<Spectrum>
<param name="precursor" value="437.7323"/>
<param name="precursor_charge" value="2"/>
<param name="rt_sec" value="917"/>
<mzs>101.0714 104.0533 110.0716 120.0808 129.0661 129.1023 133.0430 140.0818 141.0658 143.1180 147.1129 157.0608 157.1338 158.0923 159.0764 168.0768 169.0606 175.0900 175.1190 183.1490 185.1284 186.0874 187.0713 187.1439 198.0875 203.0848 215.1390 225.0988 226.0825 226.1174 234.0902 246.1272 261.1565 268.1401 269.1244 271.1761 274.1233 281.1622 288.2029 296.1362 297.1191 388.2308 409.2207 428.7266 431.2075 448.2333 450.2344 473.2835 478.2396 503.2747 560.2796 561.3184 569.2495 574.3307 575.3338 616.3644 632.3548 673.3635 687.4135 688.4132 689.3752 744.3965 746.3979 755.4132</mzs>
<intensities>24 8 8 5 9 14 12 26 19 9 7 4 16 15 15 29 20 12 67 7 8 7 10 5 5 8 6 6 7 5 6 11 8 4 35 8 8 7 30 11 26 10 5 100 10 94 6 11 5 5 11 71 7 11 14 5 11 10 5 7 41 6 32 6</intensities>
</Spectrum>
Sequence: QGGALC[Carbamidomethyl]IR - 99%
PTMs: carbamidomethylation on C6
Mass error: +1.1 ppm
Share of listed intensity explained: 67%
Bonds covered: 7 of 7
Observed mass: 873.450 Da
Labelled peaks: 101.0714 [a(1)], 129.0661 [int. GA], 133.0430 [imm C(cam)], 157.1338 [int. AL-28], 158.0923 [a(2)], 168.0768 [b(2)-18], 169.0606 [b(2)-17], 175.1190 [y(1)], 185.1284 [int. AL], 186.0874 [b(2)], 225.0988 [b(3)-18], 226.0825 [b(3)-17], 246.1272 [int. LC[Carbamidomethyl]-28], 271.1761 [y(2)-17], 274.1233 [int. LC[Carbamidomethyl]], 281.1622 [y(4)(2+)], 288.2029 [y(2)], 296.1362 [b(4)-18], 297.1191 [b(4)-17], 409.2207 [b(5)-18], 428.7266 [precursor-18(2+)], 431.2075 [y(3)-17], 448.2333 [y(3)], 561.3184 [y(4)], 569.2495 [b(6)-18], 632.3548 [y(5)], 689.3752 [y(6)], 746.3979 [y(7)]

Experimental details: The sample is from Chlamydomonas reinhardtii. Sample details: strain: 21gr (CC-1690, mt+); genotype: wild type; material: cilia. Cleaved with trypsin. The spectra come from Q Exactive HF, and fragmentation was by HCD.